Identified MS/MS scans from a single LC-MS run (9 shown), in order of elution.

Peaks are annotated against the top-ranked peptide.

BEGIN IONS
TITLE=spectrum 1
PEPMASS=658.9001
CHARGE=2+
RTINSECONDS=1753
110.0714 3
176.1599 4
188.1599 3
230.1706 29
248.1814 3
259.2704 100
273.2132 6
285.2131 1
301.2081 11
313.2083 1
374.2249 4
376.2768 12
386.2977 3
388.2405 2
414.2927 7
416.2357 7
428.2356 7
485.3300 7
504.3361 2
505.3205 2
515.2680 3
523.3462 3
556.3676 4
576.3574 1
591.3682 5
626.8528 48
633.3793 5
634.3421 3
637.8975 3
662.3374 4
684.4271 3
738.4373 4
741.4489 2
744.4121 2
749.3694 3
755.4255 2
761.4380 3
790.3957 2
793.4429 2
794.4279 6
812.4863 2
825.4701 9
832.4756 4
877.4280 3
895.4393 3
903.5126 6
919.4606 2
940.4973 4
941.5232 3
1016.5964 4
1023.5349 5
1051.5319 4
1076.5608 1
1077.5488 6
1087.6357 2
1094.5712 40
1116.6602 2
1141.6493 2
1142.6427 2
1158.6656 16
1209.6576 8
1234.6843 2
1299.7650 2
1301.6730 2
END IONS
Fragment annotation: y1 = 376.28 | y2 = 505.32 | y3 = 576.36 | y4 = 633.38 | y5 = 761.44 | y6 = 832.48 | y7 = 903.51 | y8 = 1016.60 | b1 = 301.21 | b2 = 414.29 | b3 = 485.33 | b4 = 556.37 | b5 = 684.43 | b6 = 741.45 | b7 = 812.49 | b8 = 941.52 | y5-NH3 = 744.41 | a1 = 273.21 | a2 = 386.30 | cleaved tag = 230.17
First choice: (+229.16)-AIAAQGAEK(+229.16), probability 0.99
Modifications: a TMT 6/10/11-plex tag on the N-terminus and a TMT 6/10/11-plex tag on K9 | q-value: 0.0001 | Protein: Probable acyl-CoA dehydrogenase (fadE, O32176)
Another precursor seems to contribute: (+229.16)-M(+15.99)DSFSQK(+229.16) [z=2] - y2 = 504.34 | y3 = 591.37 | y4 = 738.44 | y5 = 825.47 | y6 = 940.50

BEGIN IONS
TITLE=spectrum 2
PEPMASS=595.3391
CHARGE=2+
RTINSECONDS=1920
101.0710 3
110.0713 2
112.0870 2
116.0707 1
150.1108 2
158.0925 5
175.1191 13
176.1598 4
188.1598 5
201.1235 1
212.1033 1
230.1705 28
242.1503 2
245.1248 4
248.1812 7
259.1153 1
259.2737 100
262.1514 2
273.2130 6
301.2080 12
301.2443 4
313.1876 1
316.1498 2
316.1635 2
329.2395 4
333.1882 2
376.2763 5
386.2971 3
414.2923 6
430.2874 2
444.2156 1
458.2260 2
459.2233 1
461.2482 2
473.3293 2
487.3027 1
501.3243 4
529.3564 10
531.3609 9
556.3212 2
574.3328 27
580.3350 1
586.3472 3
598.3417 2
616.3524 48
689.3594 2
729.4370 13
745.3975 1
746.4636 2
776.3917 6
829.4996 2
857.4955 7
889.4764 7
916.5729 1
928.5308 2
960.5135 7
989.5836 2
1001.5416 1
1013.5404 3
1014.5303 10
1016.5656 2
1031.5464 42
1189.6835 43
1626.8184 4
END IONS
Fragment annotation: y1 = 175.12 | y2 = 262.15 | y3 = 333.19 | y4 = 461.25 | y5 = 574.33 | y6 = 689.36 | y7 = 776.39 | y8 = 889.48 | b1 = 301.21 | b2 = 414.29 | b3 = 501.32 | b4 = 616.35 | b5 = 729.44 | b6 = 857.50 | b7 = 928.53 | y1-NH3 = 158.09 | y2-NH3 = 245.12 | y3-NH3 = 316.16 | y5-H2O = 556.32 | b4-H2O = 598.34 | a1 = 273.21 | a2 = 386.30 | a3 = 473.33 | a6 = 829.50 | prec = 1189.68 | internal-IQA = 313.19 | internal-ISD = 316.15 | Q immonium = 101.07 | R-NH3 immonium = 112.09 | cleaved tag = 230.17
First choice: (+229.16)-AISDIQASR, probability 0.99
Modifications: a TMT 6/10/11-plex tag on the N-terminus | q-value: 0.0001 | Protein: Uncharacterized oxidoreductase YrbE (yrbE, O05389)

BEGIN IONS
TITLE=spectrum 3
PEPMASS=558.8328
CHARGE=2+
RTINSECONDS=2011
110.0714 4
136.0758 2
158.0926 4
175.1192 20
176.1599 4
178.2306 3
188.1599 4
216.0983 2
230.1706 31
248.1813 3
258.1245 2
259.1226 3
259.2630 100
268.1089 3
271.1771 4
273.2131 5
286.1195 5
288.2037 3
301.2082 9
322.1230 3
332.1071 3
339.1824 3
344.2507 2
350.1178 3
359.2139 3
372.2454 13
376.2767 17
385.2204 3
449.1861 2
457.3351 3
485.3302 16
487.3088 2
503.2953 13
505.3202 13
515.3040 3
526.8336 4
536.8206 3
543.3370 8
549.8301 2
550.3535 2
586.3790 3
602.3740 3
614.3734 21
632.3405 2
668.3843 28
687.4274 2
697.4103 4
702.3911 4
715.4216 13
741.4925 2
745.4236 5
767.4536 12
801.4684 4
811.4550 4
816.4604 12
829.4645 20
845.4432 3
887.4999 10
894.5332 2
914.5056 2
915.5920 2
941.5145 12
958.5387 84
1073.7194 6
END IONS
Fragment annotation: y1 = 175.12 | y2 = 288.20 | y4 = 503.30 | y5 = 632.34 | y6 = 745.42 | y7 = 816.46 | b1 = 301.21 | b2 = 372.25 | b3 = 485.33 | b4 = 614.37 | b5 = 715.42 | b6 = 829.46 | y1-NH3 = 158.09 | y2-NH3 = 271.18 | y3-NH3 = 385.22 | b5-H2O = 697.41 | b6-H2O = 811.46 | a1 = 273.21 | a2 = 344.25 | a3 = 457.34 | a4 = 586.38 | a5 = 687.43 | a6 = 801.47 | prec-H2O++ = 549.83 | cleaved tag = 230.17
First choice: (+229.16)-AAIETNIR, probability 0.99
Modifications: a TMT 6/10/11-plex tag on the N-terminus | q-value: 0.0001 | Protein: Uncharacterized protein YtbQ (ytbQ, P53560)

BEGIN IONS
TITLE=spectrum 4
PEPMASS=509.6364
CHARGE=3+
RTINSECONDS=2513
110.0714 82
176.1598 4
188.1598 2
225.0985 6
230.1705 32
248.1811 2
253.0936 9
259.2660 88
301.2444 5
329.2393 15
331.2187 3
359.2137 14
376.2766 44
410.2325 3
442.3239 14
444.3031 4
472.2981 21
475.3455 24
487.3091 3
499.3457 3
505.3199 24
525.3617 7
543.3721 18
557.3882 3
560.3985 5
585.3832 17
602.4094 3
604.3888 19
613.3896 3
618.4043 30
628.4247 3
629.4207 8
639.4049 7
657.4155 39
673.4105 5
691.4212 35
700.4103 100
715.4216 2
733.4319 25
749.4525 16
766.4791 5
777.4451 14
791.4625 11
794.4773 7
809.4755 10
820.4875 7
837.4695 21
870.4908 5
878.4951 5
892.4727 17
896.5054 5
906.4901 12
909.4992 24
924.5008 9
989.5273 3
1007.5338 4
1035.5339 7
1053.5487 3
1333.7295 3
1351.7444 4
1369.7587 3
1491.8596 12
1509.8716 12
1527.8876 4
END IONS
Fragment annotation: y1 = 376.28 | y2 = 505.32 | y3 = 618.40 | y4 = 733.43 | y5 = 870.49 | b1 = 329.24 | b2 = 442.32 | b3 = 543.37 | b4 = 657.42 | b5 = 794.48 | b6 = 909.50 | y2-H2O = 487.31 | y4-H2O = 715.42 | b3-H2O = 525.36 | b4-H2O = 639.40 | b5-NH3 = 777.45 | b6-NH3 = 892.47 | a1 = 301.24 | a4 = 629.42 | a5 = 766.48 | internal-HD-CO = 225.10 | internal-HD = 253.09 | H immonium = 110.07 | cleaved tag = 230.17
First choice: (+229.16)-VLTNHDLEK(+229.16), probability 0.99
Modifications: a TMT 6/10/11-plex tag on the N-terminus and a TMT 6/10/11-plex tag on K9 | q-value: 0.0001 | Protein: Beta-ketoacyl-[acyl-carrier-protein] synthase III 1 (fabHA, O34746)

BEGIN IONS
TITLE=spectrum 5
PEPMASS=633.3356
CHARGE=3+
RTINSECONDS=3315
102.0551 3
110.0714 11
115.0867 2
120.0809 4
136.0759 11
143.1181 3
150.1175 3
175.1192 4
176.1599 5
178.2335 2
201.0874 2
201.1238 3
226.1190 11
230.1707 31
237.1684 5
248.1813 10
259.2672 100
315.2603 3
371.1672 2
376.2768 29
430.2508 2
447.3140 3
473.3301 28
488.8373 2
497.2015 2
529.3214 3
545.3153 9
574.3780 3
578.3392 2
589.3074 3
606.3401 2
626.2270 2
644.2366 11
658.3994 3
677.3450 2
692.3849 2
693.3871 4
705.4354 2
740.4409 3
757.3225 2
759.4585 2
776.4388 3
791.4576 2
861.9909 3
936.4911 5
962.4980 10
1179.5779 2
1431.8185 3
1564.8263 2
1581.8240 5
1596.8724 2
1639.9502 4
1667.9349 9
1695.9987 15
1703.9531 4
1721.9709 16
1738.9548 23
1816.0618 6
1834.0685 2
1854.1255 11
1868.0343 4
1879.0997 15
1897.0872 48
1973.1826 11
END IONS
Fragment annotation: y1 = 175.12 | y5 = 606.34 | y7 = 776.44 | y9 = 962.50 | y12++ = 677.35 | b3 = 545.32 | b4 = 658.40 | b6 = 936.49 | b9 = 1179.58 | y5-NH3 = 589.31 | a1 = 315.26 | E immonium = 102.06 | Y immonium = 136.08 | cleaved tag = 230.17
First choice: (+229.16)-ISDIYDGEGITSSRR, probability 0.90
Modifications: a TMT 6/10/11-plex tag on the N-terminus | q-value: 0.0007 | Protein: Phosphopentomutase (drm, P46353)

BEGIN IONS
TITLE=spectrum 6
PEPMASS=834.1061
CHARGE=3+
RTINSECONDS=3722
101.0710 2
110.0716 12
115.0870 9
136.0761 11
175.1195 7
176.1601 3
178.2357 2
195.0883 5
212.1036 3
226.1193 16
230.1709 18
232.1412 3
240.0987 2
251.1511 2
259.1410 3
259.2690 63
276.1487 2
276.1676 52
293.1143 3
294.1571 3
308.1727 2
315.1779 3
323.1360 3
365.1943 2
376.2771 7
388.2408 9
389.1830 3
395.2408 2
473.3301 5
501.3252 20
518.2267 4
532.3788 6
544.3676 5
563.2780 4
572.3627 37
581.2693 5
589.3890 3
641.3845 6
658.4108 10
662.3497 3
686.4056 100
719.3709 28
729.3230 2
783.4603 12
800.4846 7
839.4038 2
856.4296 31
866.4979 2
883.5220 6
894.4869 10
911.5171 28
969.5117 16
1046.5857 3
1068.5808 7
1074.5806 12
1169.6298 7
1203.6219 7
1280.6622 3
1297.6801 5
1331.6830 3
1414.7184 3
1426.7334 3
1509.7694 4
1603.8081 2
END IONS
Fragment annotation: y1 = 175.12 | y2 = 276.17 | y5 = 563.28 | y6 = 662.35 | y7 = 719.37 | y8 = 856.43 | y9 = 969.51 | y10 = 1068.58 | y11 = 1169.63 | y12 = 1297.68 | y13 = 1426.73 | b2 = 388.24 | b3 = 501.33 | b4 = 572.36 | b5 = 686.41 | b6 = 783.46 | b7 = 911.52 | b8 = 1074.58 | b9 = 1203.62 | b10 = 1331.68 | y2-NH3 = 259.14 | y8-NH3 = 839.40 | y12-NH3 = 1280.66 | b7-NH3 = 894.49 | b11-H2O = 1414.72 | a3 = 473.33 | a4 = 544.37 | a5 = 658.41 | a7 = 883.52 | a8 = 1046.59 | internal-HG = 195.09 | internal-NP = 212.10 | internal-PQ = 226.12 | internal-IH = 251.15 | internal-YE = 293.11 | internal-HGV = 294.16 | internal-IHG = 308.17 | internal-HGVA = 365.19 | internal-PQY = 389.18 | internal-PQYE = 518.23 | Q immonium = 101.07 | H immonium = 110.07 | Y immonium = 136.08 | cleaved tag = 230.17
First choice: (+229.16)-GTLANPQYEQTVIHGVATDTR, probability 0.99
Modifications: a TMT 6/10/11-plex tag on the N-terminus | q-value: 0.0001 | Protein: UDP-N-acetylmuramoyl-tripeptide--D-alanyl-D-alanine ligase (murF, P96613)

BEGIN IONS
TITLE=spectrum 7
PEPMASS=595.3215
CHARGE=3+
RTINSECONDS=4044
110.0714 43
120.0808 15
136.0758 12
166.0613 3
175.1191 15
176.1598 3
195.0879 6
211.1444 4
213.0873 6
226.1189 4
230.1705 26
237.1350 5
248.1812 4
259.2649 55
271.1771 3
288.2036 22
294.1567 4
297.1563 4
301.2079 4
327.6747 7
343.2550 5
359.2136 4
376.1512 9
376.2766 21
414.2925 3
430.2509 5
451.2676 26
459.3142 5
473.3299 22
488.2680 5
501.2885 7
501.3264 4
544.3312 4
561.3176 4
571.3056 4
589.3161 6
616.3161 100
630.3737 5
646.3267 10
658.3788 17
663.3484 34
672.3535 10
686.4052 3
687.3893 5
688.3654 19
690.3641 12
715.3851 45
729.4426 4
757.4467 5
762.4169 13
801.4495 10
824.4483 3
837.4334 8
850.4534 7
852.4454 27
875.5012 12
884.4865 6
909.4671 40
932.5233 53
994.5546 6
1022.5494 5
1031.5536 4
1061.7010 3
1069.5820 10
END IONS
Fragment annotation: y1 = 175.12 | y2 = 288.20 | y3 = 451.27 | y5 = 663.35 | y6 = 762.42 | y7 = 875.50 | y8 = 932.52 | y9 = 1069.58 | b1 = 359.21 | b2 = 430.25 | b3 = 501.29 | b4 = 616.32 | b5 = 715.39 | b6 = 852.45 | b7 = 909.47 | b8 = 1022.55 | b9++ = 561.32 | y2-NH3 = 271.18 | y5-NH3 = 646.33 | a5 = 687.39 | a6 = 824.45 | a8 = 994.55 | prec-H2O+++ = 589.32 | internal-HG = 195.09 | internal-PD = 213.09 | internal-VH = 237.14 | internal-VHG = 294.16 | internal-PDY = 376.15 | H immonium = 110.07 | Y immonium = 136.08 | cleaved tag = 230.17
First choice: (+229.16)-EAADVHGLVPDYLR, probability 0.99
Modifications: a TMT 6/10/11-plex tag on the N-terminus | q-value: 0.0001 | Protein: tRNA threonylcarbamoyladenosine biosynthesis protein TsaB (tsaB, O05516)
Another precursor seems to contribute: (+229.16)-SGNTTFM(+15.99)IGVEDIR [z=3] - b3 = 488.27 | y6 = 688.37 | b5 = 690.36 | y7 = 801.45 | b6 = 837.43

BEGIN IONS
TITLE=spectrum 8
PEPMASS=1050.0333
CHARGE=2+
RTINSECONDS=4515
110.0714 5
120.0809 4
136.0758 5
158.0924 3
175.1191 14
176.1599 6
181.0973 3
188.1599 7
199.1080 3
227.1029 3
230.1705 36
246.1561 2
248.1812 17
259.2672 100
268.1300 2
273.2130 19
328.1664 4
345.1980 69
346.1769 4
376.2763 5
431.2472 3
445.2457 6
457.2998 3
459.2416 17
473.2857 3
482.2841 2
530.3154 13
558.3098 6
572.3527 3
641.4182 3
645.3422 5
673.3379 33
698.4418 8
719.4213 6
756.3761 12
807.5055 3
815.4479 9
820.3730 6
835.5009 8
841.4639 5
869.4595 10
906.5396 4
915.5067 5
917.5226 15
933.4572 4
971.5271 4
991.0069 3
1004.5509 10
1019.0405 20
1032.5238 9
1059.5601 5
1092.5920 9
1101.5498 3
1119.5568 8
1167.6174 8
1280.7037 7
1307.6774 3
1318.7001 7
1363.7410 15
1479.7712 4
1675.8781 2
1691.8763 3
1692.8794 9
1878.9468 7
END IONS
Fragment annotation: y1 = 175.12 | y2 = 246.16 | y4 = 473.29 | y5 = 572.35 | y6 = 719.42 | y8 = 917.52 | y9 = 1004.55 | y10 = 1167.62 | y11 = 1280.70 | y1-NH3 = 158.09 | y12-CH4SO = 1363.74 | y15-CH4SO = 1691.88 | F immonium = 120.08 | Y immonium = 136.08 | cleaved tag = 230.17
First choice: (+229.16)-NNVDM(+15.99)IYSPTFVVQAR, probability 0.90
Modifications: a TMT 6/10/11-plex tag on the N-terminus and oxidation on M5 | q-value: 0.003 | Protein: Carboxylesterase (est, O32232)

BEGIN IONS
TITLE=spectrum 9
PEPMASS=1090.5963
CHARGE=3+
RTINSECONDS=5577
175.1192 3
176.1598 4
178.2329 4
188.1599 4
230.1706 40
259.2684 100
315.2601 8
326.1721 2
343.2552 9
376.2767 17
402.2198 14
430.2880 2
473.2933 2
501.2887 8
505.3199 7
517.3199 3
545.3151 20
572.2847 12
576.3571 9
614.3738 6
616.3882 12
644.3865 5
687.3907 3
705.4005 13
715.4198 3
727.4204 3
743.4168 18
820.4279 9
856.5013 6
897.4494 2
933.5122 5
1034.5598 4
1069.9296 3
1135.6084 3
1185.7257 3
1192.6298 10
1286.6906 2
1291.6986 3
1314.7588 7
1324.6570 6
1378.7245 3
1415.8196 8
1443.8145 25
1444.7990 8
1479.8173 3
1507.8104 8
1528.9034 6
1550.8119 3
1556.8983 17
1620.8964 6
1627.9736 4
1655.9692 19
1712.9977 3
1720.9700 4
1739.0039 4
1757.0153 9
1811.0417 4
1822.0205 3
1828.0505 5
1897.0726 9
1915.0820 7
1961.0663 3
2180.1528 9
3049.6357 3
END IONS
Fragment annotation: y1 = 376.28 | y2 = 505.32 | y3 = 576.36 | y4 = 705.40 | y5 = 820.43 | y6 = 933.51 | y7 = 1034.56 | y8 = 1135.61 | y9 = 1192.63 | y10 = 1291.70 | y11 = 1378.72 | y13 = 1550.81 | b1 = 343.26 | b2 = 430.29 | b3 = 545.32 | b4 = 644.39 | b9 = 1507.81 | b10 = 1620.90 | y4-H2O = 687.39 | b5-CH4SO = 727.42 | b7-CH4SO = 1185.73 | b9-CH4SO = 1443.81 | b10-CH4SO = 1556.90 | b11-CH4SO = 1655.97 | b12-CH4SO = 1757.02 | b13-CH4SO = 1828.05 | b14-CH4SO = 1915.08 | b14-H2O = 1961.07 | a1 = 315.26 | a3 = 517.32 | a4 = 616.39 | a9 = 1479.82 | cleaved tag = 230.17
First choice: (+229.16)-ISDVM(+15.99)TK(+229.16)EELVTASVGTTLDEAEK(+229.16), probability 0.99
Modifications: a TMT 6/10/11-plex tag on the N-terminus, oxidation on M5, a TMT 6/10/11-plex tag on K7 and a TMT 6/10/11-plex tag on K24 | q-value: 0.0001 | Protein: Inosine-5'-monophosphate dehydrogenase (guaB, P21879)

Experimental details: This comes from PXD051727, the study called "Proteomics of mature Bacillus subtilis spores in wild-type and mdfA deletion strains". The sample was taken from Bacillus subtilis PY79. Conditions of this sample: strain: PY79; material: mature spores; extract: high pH reversed-phase peptide fraction; fraction: 3. The digestion used trypsin. The experiment used Orbitrap Fusion as its mass spectrometer.